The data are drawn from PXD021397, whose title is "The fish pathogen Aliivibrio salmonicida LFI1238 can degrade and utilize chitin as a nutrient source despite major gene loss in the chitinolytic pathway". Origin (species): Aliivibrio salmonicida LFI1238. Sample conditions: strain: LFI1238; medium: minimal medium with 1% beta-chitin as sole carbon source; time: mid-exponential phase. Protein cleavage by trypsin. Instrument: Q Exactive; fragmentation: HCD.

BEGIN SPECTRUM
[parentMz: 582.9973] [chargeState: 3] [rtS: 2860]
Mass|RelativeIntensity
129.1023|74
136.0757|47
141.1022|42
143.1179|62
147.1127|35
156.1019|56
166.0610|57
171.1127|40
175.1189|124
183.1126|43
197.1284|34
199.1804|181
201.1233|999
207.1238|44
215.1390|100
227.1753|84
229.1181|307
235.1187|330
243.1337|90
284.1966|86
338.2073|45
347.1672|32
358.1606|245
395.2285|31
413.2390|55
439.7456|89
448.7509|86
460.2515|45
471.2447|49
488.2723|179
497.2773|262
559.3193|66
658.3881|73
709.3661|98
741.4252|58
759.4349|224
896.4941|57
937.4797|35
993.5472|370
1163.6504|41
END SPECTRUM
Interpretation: DIELIGIPHTVVIGDR, 0.99
Mods: none | Matched intensity: 88% | Backbone bonds with an ion: 12 of 15 | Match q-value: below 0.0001 | Protein: Proline--tRNA ligase (proS, B6EHZ8) | Measured neutral mass: 1745.970 Da | Order not shown by the fragments: D1-I2, G6-I7, G14-D15
Marked peaks: 201.1233 -> a2; 993.5472 -> y9; 235.1187 -> int PH; 229.1181 -> b2; 497.2773 -> y9^2; 358.1606 -> b3; 759.4349 -> y7; 199.1804 -> int LI-28; 488.2723 -> y9-18^2; 175.1189 -> y1; 215.1390 -> int IE-28; 243.1337 -> int IE; 439.7456 -> y8-18^2; 284.1966 -> int LIG; 448.7509 -> y8^2; 227.1753 -> int LI; 658.3881 -> y6; 559.3193 -> y5; 143.1179 -> int IG-28; 741.4252 -> y7-18; 896.4941 -> y8; 413.2390 -> int ELIG; 471.2447 -> b4; 460.2515 -> y4; 207.1238 -> int PH-28; 1163.6504 -> y11; 171.1127 -> int IG; 347.1672 -> y3